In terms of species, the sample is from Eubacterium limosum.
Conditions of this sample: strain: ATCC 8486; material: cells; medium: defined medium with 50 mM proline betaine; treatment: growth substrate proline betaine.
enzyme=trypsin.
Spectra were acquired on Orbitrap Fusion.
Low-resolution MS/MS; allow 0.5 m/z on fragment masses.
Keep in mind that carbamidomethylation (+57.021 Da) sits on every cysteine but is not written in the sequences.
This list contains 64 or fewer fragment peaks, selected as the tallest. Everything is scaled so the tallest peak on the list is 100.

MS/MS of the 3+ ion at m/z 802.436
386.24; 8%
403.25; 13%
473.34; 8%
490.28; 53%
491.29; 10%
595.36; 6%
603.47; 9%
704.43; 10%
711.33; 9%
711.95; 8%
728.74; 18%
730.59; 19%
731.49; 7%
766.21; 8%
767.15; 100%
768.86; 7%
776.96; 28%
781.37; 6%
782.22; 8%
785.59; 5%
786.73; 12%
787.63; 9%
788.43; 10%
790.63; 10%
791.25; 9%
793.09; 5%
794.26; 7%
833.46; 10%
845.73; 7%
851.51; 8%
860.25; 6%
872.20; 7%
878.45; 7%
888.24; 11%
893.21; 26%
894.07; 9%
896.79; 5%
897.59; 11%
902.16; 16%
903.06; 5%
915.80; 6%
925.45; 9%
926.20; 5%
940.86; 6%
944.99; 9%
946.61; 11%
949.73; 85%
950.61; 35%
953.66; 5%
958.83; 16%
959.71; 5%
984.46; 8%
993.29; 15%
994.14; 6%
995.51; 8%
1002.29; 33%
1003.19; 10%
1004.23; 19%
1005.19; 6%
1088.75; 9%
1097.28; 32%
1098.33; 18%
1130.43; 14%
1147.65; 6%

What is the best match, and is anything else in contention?
VISVTIDNAAYAQILETLSQQK, near certain

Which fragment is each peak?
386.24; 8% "y3-NH3"
403.25; 13% "y3"
473.34; 8% "y4-NH3"
490.28; 53% "y4"
491.29; 10% "y4 iso1"
595.36; 6% "b6-H2O"
603.47; 9% "y5"
704.43; 10% "y6"
711.33; 9% "y12^2+"
711.95; 8% "unknown"
728.74; 18% "unknown"
730.59; 19% "b14^2+"
731.49; 7% "unknown"
766.21; 8% "unknown"
767.15; 100% "unknown"
768.86; 7% "unknown"
776.96; 28% "unknown"
781.37; 6% "unknown"
782.22; 8% "unknown"
785.59; 5% "unknown"
786.73; 12% "unknown"
787.63; 9% "unknown"
788.43; 10% "unknown"
790.63; 10% "unknown"
791.25; 9% "unknown"
793.09; 5% "unknown"
794.26; 7% "unknown"
833.46; 10% "y7"
845.73; 7% "unknown"
851.51; 8% "b16^2+"
860.25; 6% "unknown"
872.20; 7% "unknown"
878.45; 7% "unknown"
888.24; 11% "unknown"
893.21; 26% "b17-H2O^2+"
894.07; 9% "unknown"
896.79; 5% "unknown"
897.59; 11% "unknown"
902.16; 16% "b17^2+"
903.06; 5% "unknown"
915.80; 6% "unknown"
925.45; 9% "unknown"
926.20; 5% "unknown"
940.86; 6% "unknown"
944.99; 9% "unknown"
946.61; 11% "y8"
949.73; 85% "b18-H2O^2+"
950.61; 35% "unknown"
953.66; 5% "y17^2+"
958.83; 16% "b18^2+"
959.71; 5% "unknown"
984.46; 8% "b10"
993.29; 15% "b19-H2O^2+"
994.14; 6% "unknown"
995.51; 8% "unknown"
1002.29; 33% "b19^2+"
1003.19; 10% "unknown"
1004.23; 19% "y18^2+"
1005.19; 6% "unknown"
1088.75; 9% "unknown"
1097.28; 32% "y20^2+"
1098.33; 18% "unknown"
1130.43; 14% "b21^2+"
1147.65; 6% "b11"

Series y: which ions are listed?
y3, y4, y5, y6, y7, y8, y12, y17, y18 and y20.